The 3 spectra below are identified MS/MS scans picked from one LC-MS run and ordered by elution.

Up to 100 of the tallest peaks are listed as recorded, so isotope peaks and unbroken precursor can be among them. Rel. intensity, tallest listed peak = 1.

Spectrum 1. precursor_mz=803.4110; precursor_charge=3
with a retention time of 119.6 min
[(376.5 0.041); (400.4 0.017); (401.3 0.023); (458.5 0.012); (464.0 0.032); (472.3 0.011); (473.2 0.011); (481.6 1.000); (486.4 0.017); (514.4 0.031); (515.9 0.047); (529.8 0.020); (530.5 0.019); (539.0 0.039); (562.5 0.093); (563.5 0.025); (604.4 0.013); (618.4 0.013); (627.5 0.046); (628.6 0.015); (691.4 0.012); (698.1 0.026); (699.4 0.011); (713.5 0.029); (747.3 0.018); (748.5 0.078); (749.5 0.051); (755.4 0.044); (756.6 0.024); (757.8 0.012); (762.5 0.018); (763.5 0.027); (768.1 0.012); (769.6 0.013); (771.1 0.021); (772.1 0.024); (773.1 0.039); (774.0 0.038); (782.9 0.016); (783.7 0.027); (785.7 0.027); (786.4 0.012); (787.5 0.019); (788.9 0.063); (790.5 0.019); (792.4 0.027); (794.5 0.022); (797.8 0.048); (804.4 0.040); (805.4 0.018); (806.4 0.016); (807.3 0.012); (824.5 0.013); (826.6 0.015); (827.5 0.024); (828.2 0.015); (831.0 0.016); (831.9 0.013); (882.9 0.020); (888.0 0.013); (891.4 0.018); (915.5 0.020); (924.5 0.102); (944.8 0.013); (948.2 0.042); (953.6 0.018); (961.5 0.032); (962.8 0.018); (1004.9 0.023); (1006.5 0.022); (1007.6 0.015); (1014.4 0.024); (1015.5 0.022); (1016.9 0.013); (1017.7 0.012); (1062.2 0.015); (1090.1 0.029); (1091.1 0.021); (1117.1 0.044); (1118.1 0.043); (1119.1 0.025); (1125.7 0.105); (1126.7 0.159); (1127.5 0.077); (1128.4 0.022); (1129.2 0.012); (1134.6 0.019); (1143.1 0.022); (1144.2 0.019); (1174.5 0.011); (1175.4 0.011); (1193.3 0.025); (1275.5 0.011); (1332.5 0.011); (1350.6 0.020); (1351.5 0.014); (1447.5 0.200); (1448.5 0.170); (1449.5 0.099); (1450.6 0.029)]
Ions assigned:
376.5 y_1+
562.5 y_2+
748.5 y_4+
961.5 y_6+
481.6 y_6++
539.0 y_7++
698.1 y_10++
827.5 y_12++
948.2 y_14++
1004.9 y_15++
401.3 b_2+
514.4 b_3+
627.5 b_4+
755.4 b_5+
1447.5 b_11+
563.5 y_2+ isotope
628.6 b_4+ isotope
1448.5 b_11+ isotope
Match: [+229.1629]-GNLLQC[+57.0215]VC[+57.0215]TGN[+0.9840]GRGEWK[+229.1629]
Certainty: 99%
Runners-up: -

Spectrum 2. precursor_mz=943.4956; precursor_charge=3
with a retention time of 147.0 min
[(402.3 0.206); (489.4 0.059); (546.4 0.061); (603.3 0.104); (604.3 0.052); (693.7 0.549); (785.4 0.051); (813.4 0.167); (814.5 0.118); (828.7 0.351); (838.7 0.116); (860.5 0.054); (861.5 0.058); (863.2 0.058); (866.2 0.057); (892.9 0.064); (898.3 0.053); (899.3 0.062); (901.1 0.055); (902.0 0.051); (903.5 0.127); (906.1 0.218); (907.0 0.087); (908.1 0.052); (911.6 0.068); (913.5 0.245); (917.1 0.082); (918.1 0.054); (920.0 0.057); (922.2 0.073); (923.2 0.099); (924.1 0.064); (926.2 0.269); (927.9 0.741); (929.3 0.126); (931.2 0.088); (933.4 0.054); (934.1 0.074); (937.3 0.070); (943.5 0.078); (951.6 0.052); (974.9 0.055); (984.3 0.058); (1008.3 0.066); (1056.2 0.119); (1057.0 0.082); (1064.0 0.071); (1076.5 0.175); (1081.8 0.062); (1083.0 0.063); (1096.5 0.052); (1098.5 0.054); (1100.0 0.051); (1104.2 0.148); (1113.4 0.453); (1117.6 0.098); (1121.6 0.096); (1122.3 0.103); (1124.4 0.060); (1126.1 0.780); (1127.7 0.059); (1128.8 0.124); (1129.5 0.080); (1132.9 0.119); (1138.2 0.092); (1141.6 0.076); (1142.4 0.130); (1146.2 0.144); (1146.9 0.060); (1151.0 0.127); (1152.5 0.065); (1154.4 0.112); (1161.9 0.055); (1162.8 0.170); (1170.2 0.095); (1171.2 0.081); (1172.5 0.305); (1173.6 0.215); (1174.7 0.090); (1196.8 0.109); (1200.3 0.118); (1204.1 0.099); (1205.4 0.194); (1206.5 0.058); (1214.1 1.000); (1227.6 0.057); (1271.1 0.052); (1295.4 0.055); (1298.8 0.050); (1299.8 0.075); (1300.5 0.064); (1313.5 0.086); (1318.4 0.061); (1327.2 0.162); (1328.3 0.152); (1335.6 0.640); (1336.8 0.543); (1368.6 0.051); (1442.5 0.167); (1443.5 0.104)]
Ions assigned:
861.5 y_8+
1172.5 y_11+
693.7 y_13++
1113.4 y_20++
1141.6 y_21++
1170.2 y_22++
1214.1 y_23++
1271.1 y_24++
603.3 b_5+
813.4 b_7+
926.2 b_8+
1200.3 b_10+
1313.5 b_11+
1442.5 b_12+
828.7 b_14++
927.9 b_16++
1056.2 b_19++
1205.4 b_22++
1327.2 b_24++
1173.6 y_11+ isotope
1443.5 b_12+ isotope
Match: [+229.1629]-GDSGGPLIC[+57.0215]NIEGRPTLSGIVSWGR via the M+1 peak
Certainty: 99%
Runners-up: -

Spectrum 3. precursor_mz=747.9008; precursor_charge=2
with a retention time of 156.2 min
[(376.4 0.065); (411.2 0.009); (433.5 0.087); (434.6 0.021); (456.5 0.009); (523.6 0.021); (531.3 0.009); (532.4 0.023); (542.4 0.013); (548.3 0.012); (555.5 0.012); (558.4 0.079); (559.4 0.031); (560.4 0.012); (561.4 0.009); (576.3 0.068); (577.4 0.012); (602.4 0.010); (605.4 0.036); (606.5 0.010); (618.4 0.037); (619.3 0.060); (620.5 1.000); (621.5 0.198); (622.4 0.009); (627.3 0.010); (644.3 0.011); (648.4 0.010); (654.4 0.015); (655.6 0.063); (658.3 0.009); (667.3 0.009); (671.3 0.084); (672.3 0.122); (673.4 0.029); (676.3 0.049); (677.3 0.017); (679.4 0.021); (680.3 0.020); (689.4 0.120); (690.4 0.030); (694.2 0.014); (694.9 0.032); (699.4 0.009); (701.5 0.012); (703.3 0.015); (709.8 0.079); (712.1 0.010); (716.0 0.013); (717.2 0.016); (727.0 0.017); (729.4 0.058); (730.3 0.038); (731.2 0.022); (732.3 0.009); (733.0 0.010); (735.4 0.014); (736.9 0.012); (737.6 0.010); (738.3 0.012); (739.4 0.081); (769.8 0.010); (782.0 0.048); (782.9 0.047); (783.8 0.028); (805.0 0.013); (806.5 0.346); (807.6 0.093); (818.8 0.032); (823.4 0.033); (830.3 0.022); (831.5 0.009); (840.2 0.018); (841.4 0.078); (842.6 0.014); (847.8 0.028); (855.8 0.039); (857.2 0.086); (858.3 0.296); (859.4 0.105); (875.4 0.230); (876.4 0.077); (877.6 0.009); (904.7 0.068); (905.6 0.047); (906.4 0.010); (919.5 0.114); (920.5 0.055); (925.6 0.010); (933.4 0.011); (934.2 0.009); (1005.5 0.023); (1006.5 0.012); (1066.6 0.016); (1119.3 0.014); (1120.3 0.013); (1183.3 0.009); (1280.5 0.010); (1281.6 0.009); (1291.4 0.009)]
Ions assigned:
376.4 y_1+
620.5 y_3+
806.5 y_4+
919.5 y_5+
576.3 b_5+
689.4 b_6+
875.4 b_7+
558.4 b_5-H2O+
671.3 b_6-H2O+
672.3 b_6-NH3+
858.3 b_7-NH3+
559.4 b_5-H2O+ isotope
577.4 b_5+ isotope
621.5 y_3+ isotope
673.4 b_6-NH3+ isotope
690.4 b_6+ isotope
807.6 y_4+ isotope
859.4 b_7-NH3+ isotope
876.4 b_7+ isotope
920.5 y_5+ isotope
Match: EANNFLWPFK[+229.1629]
Certainty: 99%
Runners-up: -

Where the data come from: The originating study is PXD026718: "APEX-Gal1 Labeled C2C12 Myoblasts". Biological source: Mus musculus. The digest was prepared with trypsin. Acquisition details: instrument Orbitrap Fusion, fragmentation CID. Low-resolution MS/MS; allow 0.5 m/z on fragment masses.